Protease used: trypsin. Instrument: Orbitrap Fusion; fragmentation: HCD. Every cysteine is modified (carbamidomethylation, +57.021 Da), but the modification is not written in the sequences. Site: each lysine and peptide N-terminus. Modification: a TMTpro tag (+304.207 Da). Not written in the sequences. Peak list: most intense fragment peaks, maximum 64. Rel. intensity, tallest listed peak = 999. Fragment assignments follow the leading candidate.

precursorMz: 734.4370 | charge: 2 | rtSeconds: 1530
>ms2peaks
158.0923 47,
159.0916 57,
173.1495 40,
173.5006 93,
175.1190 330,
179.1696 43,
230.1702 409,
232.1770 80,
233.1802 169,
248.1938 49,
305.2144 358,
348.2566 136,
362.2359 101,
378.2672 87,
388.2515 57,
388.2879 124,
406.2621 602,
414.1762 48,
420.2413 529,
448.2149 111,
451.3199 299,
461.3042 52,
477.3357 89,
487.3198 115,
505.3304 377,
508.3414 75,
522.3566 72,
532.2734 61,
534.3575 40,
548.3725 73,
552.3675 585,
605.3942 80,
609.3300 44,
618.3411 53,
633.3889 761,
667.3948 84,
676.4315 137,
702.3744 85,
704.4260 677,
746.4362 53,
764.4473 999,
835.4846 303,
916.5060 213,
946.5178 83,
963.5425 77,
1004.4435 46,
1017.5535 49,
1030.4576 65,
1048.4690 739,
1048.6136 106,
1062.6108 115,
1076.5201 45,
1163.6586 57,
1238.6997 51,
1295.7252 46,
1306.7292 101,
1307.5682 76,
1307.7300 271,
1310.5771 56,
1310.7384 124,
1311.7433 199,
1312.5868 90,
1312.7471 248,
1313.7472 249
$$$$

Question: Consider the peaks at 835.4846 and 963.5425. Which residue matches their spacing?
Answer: The gap comes to 128.0579. The residue that fits is glutamine (Q), residue mass 128.0586.

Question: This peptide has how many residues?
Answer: Its length is 8 residues.

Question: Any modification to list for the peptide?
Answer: No modifications to list.

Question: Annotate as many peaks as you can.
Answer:
305.21 → intact tag
378.27 → a1
406.26 → b1
451.32 → y1
477.34 → a2
487.32 → b2-H2O
505.33 → b2
534.36 → y2-H2O
552.37 → y2
605.39 → a3
633.39 → b3
667.39 → y3
676.43 → a4
704.43 → b4
746.44 → y4-H2O
764.45 → y4
835.48 → y5
916.51 → b6
946.52 → y6-NH3
963.54 → y6
1017.55 → b7
1062.61 → y7

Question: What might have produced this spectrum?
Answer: TVQAPDTK (confidence 99%)

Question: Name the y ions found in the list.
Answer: y1, y2, y3, y4, y5, y6 and y7.

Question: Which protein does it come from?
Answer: ARFGEF family member 3 (Arfgef3, A0A8I5ZMK5), residues 1743 to 1750; it is shared, with other genes numbering 1.

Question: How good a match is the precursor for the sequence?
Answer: The theoretical value, m/z 734.4368, yields a relative error of +0.3 ppm.

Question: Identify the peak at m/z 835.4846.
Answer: m/z 835.4846 corresponds to y5, i.e. the last 5 residues (APDTK), charge 1+.